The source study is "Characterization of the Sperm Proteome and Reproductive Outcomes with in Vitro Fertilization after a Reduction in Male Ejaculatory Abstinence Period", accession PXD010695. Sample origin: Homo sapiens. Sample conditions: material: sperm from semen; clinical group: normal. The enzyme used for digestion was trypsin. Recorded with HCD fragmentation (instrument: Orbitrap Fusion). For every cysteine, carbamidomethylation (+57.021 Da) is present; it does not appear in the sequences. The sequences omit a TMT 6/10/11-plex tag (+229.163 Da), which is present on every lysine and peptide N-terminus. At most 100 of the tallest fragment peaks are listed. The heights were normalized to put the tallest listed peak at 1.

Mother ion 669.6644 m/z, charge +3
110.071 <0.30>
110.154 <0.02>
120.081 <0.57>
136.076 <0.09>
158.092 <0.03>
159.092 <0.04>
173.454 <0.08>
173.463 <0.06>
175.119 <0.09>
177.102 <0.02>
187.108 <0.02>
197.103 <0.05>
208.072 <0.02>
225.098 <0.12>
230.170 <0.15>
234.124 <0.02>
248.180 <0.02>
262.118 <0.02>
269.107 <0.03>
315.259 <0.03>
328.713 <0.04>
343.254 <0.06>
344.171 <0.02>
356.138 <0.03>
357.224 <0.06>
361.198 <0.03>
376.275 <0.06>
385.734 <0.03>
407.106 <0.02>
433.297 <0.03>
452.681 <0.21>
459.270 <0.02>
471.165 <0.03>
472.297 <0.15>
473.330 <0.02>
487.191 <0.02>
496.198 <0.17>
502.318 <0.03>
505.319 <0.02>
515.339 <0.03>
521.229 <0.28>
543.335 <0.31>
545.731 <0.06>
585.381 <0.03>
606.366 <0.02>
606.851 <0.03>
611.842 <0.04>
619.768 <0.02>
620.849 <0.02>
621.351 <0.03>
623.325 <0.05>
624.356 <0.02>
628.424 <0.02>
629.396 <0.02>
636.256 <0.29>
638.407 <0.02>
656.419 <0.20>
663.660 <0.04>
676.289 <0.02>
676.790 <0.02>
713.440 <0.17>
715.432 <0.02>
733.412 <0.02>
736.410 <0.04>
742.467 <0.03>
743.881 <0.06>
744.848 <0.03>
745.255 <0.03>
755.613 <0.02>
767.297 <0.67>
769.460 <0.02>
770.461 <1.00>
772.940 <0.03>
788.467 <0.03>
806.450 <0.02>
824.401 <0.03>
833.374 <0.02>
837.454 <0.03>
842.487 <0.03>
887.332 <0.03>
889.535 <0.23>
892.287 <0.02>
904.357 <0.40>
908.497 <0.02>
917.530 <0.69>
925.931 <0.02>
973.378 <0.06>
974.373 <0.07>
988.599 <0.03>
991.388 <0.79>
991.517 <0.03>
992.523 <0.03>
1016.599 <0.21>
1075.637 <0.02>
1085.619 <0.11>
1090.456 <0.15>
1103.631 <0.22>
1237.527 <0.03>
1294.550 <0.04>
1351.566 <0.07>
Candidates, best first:
1) IEALGGFVSHMDCWR	99%
Mods: only the fixed ones
Calculated mass: 2005.9705 Da
Bonds covered: 14 of 14
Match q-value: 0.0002
Residues the ladder does not order: none
Identified fragments: 110.071 [imm(H)]; 120.081 [imm(F)]; 158.092 [y1-NH3]; 159.092 [imm(W)]; 175.119 [y1]; 187.108 [internal VS]; 197.103 [internal SH-CO]; 225.098 [internal SH]; 230.170 [tag ion]; 262.118 [internal GGF]; 269.107 [internal HM]; 315.259 [a1]; 343.254 [b1]; 344.171 [y2-NH3]; 356.138 [internal SHM]; 361.198 [y2]; 407.106 [internal MDC]; 452.681 [y6 2+]; 471.165 [internal SHMD]; 472.297 [b2]; 487.191 [y7-H2O 2+]; 496.198 [y7 2+]; 515.339 [a3]; 521.229 [y3]; 543.335 [b3]; 545.731 [y8 2+]; 611.842 [b10-H2O 2+]; 620.849 [b10 2+]; 621.351 [b10 2+ isotope]; 628.424 [a4]; 636.256 [y4]; 638.407 [b4-H2O]; 656.419 [b4]; 663.660 [p-H2O 3+]; 676.289 [y11 2+]; 676.790 [y11 2+ isotope]; 713.440 [b5]; 742.467 [a6]; 743.881 [b12 2+]; 767.297 [y5]; 770.461 [b6]; 887.332 [y6-NH3]; 889.535 [a7]; 904.357 [y6]; 917.530 [b7]; 973.378 [y7-H2O]; 974.373 [y7-H2O isotope]; 988.599 [a8]; 991.388 [y7]; 1016.599 [b8]; 1075.637 [a9]; 1085.619 [b9-H2O]; 1090.456 [y8]; 1103.631 [b9]; 1237.527 [y9]; 1294.550 [y10]; 1351.566 [y11]